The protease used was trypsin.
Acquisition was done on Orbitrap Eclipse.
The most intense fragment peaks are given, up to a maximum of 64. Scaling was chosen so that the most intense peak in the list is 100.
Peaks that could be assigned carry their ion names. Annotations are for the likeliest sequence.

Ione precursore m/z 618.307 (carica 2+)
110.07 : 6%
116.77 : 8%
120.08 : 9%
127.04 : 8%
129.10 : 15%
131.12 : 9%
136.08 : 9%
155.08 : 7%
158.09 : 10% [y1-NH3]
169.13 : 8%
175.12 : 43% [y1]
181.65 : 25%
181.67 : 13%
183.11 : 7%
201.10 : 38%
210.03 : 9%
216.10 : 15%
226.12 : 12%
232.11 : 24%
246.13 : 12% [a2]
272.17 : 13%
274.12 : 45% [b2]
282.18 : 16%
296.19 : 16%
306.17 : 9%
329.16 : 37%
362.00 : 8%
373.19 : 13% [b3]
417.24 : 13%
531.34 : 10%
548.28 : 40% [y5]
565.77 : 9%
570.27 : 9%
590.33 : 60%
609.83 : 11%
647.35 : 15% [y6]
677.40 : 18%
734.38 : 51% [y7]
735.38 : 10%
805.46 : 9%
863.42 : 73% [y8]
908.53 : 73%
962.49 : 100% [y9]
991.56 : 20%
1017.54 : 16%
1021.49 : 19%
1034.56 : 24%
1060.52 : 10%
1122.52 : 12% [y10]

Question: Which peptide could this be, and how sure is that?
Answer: IC[Carbamidomethyl]VESVTSGQR
Estimated confidence: 0.99

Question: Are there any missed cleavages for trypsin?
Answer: No, none.